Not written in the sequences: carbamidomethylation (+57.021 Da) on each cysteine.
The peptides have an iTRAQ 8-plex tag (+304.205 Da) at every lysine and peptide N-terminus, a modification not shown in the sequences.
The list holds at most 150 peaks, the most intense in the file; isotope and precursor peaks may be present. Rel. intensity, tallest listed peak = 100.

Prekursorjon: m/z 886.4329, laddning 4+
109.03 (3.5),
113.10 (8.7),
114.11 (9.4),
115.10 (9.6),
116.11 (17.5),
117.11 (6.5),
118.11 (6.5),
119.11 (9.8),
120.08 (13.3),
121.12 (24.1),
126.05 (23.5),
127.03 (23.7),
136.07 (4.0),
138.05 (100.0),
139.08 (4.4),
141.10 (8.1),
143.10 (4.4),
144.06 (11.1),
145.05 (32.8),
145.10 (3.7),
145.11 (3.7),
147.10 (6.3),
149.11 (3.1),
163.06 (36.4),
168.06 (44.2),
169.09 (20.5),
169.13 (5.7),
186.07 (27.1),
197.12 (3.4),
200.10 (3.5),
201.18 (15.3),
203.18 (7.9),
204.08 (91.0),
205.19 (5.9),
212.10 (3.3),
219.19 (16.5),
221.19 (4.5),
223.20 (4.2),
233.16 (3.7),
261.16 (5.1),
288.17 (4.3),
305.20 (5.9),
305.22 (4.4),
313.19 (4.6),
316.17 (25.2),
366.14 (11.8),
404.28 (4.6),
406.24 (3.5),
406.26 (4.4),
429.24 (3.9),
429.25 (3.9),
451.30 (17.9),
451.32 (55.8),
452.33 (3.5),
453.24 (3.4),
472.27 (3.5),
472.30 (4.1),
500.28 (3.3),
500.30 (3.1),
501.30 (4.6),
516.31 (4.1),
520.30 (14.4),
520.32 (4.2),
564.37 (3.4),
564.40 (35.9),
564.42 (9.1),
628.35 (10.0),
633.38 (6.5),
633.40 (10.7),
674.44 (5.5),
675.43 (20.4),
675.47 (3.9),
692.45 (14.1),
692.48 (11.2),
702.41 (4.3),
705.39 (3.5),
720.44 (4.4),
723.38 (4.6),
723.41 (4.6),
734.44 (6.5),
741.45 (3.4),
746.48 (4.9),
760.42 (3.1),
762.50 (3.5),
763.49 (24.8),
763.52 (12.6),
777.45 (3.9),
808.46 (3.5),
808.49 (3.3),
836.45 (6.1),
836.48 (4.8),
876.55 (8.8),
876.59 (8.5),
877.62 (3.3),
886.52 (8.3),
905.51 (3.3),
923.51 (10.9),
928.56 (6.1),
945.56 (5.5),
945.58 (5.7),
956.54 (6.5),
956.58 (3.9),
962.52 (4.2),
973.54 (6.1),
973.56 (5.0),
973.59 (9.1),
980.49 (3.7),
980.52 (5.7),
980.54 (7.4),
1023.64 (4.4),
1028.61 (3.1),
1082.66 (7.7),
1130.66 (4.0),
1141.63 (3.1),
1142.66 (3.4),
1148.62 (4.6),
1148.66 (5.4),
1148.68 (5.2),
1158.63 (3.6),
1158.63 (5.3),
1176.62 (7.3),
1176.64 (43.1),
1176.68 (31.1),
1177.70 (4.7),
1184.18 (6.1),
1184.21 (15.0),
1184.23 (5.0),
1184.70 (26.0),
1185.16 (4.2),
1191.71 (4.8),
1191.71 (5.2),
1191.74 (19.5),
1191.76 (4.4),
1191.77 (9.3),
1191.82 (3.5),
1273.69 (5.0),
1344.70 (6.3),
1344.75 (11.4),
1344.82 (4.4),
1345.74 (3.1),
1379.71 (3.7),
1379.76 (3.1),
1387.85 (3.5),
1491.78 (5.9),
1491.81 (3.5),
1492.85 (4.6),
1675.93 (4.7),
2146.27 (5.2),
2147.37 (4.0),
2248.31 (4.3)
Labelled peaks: 451.32 y1, 564.40 y2, 692.45 y3, 763.49 y4, 876.59 y5, 1023.64 y6, 1191.74 y8, 406.26 b1, 520.30 b2, 633.40 b3, 973.56 b7, 675.43 y3-NH3, 746.48 y4-NH3, 702.41 b4-H2O, 956.54 b7-NH3, 945.56 a7, 168.06 HexNAc-2H2O, 186.07 HexNAc-H2O, 204.08 HexNAc, 366.14 HexHexNAc, 1082.66 Y0++, 1184.18 Y1++, 316.17 internal PAF, 500.28 internal PAFLA, 628.35 internal PAFLAQ, 113.10 reporter ion, 114.11 reporter ion, 115.10 reporter ion, 116.11 reporter ion, 117.11 reporter ion, 118.11 reporter ion, 119.11 reporter ion, 121.12 reporter ion
Interpretation: TNISGPVPAFLAQLK with an N-glycan of about 1378 Da, composition not settled [high]
Precursor neutral mass: 3541.702 Da

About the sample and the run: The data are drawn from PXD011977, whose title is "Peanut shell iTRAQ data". Organism(s): Arachis hypogaea. The sample: run type: fraction series; material: shell; extract: high-pH reversed-phase peptide fraction; itraq channels: mixed treatment conditions. The digest was prepared with trypsin. Which instrument? TripleTOF 5600.